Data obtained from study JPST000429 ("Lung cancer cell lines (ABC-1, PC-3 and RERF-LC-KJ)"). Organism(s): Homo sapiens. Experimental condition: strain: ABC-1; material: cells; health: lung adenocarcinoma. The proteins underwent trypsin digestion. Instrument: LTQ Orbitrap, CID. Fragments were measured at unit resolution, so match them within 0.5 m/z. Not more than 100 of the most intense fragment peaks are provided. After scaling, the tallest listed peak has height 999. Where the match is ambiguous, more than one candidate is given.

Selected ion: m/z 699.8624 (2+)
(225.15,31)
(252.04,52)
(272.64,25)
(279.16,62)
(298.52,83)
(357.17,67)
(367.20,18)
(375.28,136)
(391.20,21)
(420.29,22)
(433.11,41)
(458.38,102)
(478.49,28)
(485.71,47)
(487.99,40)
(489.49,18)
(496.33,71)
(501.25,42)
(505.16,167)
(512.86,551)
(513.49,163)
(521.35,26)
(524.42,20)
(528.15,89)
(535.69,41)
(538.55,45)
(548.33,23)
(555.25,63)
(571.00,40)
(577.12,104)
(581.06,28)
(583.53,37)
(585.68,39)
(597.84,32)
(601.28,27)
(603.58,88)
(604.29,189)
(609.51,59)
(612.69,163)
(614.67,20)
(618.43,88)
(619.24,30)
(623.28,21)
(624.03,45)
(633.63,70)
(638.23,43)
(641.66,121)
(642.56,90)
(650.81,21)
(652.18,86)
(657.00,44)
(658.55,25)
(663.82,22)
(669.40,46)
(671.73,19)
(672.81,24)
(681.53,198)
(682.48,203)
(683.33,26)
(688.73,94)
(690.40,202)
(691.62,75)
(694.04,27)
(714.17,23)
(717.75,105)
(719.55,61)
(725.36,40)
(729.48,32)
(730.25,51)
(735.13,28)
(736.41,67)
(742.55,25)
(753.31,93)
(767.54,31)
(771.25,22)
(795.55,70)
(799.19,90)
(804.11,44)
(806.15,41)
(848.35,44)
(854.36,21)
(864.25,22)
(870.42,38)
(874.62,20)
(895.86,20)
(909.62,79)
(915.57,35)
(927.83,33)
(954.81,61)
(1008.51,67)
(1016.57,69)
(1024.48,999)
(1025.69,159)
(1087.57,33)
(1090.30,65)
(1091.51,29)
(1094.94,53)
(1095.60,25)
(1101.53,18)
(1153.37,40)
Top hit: SLPPAEAEKTAER, probability 25%; GGGARWPARGEER, probability 15%
The fragments do not clearly separate these candidates.
Precursor neutral mass: 1397.710 Da
Matched peaks under the best match: 357.17 y3-H2O, 375.28 y3, 458.38 y8-H2O^2 or y4-H2O, 512.86 b10^2, 577.12 b6-H2O, 604.29 y5, 795.55 b8, 1024.48 b10, 1095.60 b11, 1101.53 y10